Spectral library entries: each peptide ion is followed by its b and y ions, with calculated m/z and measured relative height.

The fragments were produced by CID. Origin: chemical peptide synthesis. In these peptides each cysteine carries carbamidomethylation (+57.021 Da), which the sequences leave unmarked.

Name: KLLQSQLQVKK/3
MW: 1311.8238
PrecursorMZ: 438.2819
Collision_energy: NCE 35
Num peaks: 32
138.108 1 y2^2
147.113 4 y1
178.139 1 b3^2
187.642 1 y3^2
242.168 6 b4^2
242.186 6 b2
251.671 1 y4^2
275.208 2 y2
285.684 2 b5^2
308.213 4 y5^2
349.713 1 b6^2
355.270 4 b3
372.242 2 y6^2
374.276 9 y3
406.255 1 b7^2
415.758 9 y7^2
479.788 6 y8^2
483.329 3 b4
502.335 16 y4
519.819 1 b9^2
536.330 38 y9^2
570.361 4 b5
583.866 9 b10^2
592.872 100 y10^2
615.419 16 y5
698.420 8 b6
743.477 1 y6
811.504 2 b7
830.509 4 y7
939.562 1 b8
958.568 1 y8
1038.631 3 b9

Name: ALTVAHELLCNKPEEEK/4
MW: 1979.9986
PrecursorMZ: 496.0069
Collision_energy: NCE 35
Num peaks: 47
147.113 2 y1
185.128 64 b2
203.103 1 y3^2
276.155 43 y2
286.176 12 b3
297.174 1 b6^2
316.150 10 y5^2
345.159 4 y8^3
361.695 1 b7^2
380.198 3 y6^2
382.854 10 y9^3
385.245 5 b4
405.198 6 y3
418.237 5 b8^2
420.548 6 y10^3
437.219 8 y7^2
450.911 3 b12^3
456.282 3 b5
463.562 5 y11^3
483.262 5 b13^3
509.249 12 y12^3
517.235 54 y8^2
526.277 1 b14^3
554.795 7 b10^2
565.951 61 y14^3
569.291 7 b15^3
573.777 67 y9^2
593.341 13 b6
612.305 23 b16^3
630.319 28 y10^2
631.293 100 y5
637.328 45 y16^3
675.864 28 b12^2
694.840 43 y11^2
722.383 10 b7
724.390 1 b13^2
759.388 3 y6
763.369 6 y12^2
788.911 2 b14^2
798.888 11 y13^2
835.467 3 b8
848.422 11 y14^2
853.433 1 b15^2
873.431 2 y7
948.551 1 b9
1033.462 1 y8
1222.625 1 b11

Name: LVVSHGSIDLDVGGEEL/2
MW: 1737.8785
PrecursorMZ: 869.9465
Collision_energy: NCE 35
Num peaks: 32
261.145 1 y2
312.228 1 b3
390.187 5 y3
397.232 3 b8^2
399.260 7 b4
504.230 18 y5
511.287 1 b10^2
593.341 1 b6
603.298 25 y6
618.335 1 b12^2
670.820 21 y13^2
675.357 10 b14^2
680.373 31 b7
714.336 5 y14^2
718.325 34 y7
739.878 44 b15^2
763.870 8 y15^2
793.457 62 b8
804.399 74 b16^2
813.404 16 y16^2
831.409 35 y8
908.484 23 b9
946.436 40 y9
1021.568 54 b10
1059.520 30 y10
1136.595 55 b11
1146.552 22 y11
1203.574 2 y12
1235.663 100 b12
1292.684 21 b13
1349.706 7 b14
1478.749 19 b15

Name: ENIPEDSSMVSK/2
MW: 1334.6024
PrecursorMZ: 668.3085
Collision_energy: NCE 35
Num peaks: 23
234.145 2 y2
244.093 7 b2
333.213 2 y3
357.177 12 b3
377.176 1 y7^2
454.230 1 b4
464.254 1 y4
490.224 64 y9^2
546.766 5 y10^2
551.286 2 y5
583.272 1 b5
603.787 1 y11^2
638.318 3 y6
698.299 1 b6
753.345 4 y7
785.331 1 b7
882.387 2 y8
979.440 100 y9
1003.404 1 b9
1092.524 3 y10
1102.472 2 b10
1189.504 1 b11
1206.567 1 y11

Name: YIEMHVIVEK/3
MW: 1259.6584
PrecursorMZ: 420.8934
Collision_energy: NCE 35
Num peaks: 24
147.113 2 y1
188.116 1 y3^2
276.155 1 y2
277.155 20 b2
294.192 1 y5^2
337.652 4 b5^2
362.721 10 y6^2
375.224 4 y3
387.186 3 b6^2
406.197 5 b3
428.241 7 y7^2
443.728 1 b7^2
488.308 8 y4
492.763 100 y8^2
493.262 54 b8^2
537.238 5 b4
549.305 51 y9^2
587.376 6 y5
674.297 3 b5
724.435 10 y6
773.365 1 b6
855.476 1 y7
886.449 1 b7
985.518 1 b8

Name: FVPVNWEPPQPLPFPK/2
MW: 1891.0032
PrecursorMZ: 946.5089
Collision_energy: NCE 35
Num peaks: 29
344.197 1 b3
391.234 1 y3
443.265 1 b4
462.271 1 y8^2
488.287 5 y4
557.308 1 b5
575.319 1 y10^2
601.371 1 y5
668.358 1 y11^2
698.424 4 y6
725.380 2 y12^2
743.388 4 b6
823.440 100 y14^2
826.482 1 y7
872.430 16 b7
923.535 1 y8
1020.588 44 y9
1066.536 1 b9
1149.630 10 y10
1194.594 2 b10
1291.647 1 b11
1335.710 4 y11
1404.731 4 b12
1449.753 3 y12
1501.784 1 b13
1548.821 1 y13
1645.874 1 y14
1648.852 1 b14
1745.905 1 b15

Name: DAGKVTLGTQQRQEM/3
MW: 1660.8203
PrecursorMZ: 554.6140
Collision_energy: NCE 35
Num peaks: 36
187.071 5 b2
236.132 1 b5^2
244.093 1 b3
279.101 4 y2
282.134 1 y4^2
343.198 1 b7^2
346.163 2 y5^2
372.188 3 b4
407.159 3 y3
410.193 6 y6^2
422.232 9 b9^2
460.716 3 y7^2
471.256 6 b5
486.261 43 b10^2
489.227 10 y8^2
545.769 10 y9^2
563.261 14 y4
572.304 4 b6
596.293 2 y10^2
628.341 17 b12^2
645.827 2 y11^2
685.388 13 b7
691.319 20 y5
692.371 32 b13^2
709.875 2 y12^2
738.385 14 y13^2
742.409 5 b8
756.892 100 b14^2
819.378 5 y6
843.457 5 b9
920.425 1 y7
971.516 2 b10
977.447 1 y8
1090.531 1 y9
1099.574 1 b11
1191.579 1 y10

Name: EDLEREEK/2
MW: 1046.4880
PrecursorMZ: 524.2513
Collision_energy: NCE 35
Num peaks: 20
147.113 1 y1
245.077 4 b2
276.155 32 y2
281.153 1 y4^2
322.156 1 b5^2
345.674 2 y5^2
358.161 2 b3
386.677 1 b6^2
402.217 100 y6^2
405.198 3 y3
451.199 6 b7^2
459.730 30 y7^2
487.203 7 b4
561.299 18 y4
643.305 8 b5
690.342 13 y5
772.347 70 b6
803.426 9 y6
901.390 29 b7
918.453 3 y7

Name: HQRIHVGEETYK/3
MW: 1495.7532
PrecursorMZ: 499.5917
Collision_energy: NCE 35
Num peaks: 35
147.113 5 y1
206.116 1 y3^2
211.617 2 b3^2
266.125 4 b2
268.159 2 b4^2
310.176 9 y2
335.158 1 y5^2
336.688 37 b5^2
363.669 2 y6^2
386.222 26 b6^2
411.224 17 y3
413.203 5 y7^2
414.733 7 b7^2
422.226 5 b3
479.254 31 b8^2
535.310 12 b4
538.275 3 y9^2
540.266 9 y4
543.776 43 b9^2
594.299 41 b10^2
616.325 28 y10^2
669.309 5 y5
672.369 28 b5
675.831 38 b11^2
680.354 100 y11^2
726.330 34 y6
771.437 5 b6
825.399 19 y7
828.459 1 b7
957.501 1 b8
962.458 1 y8
1075.542 1 y9
1086.544 1 b9
1187.592 1 b10
1231.643 1 y10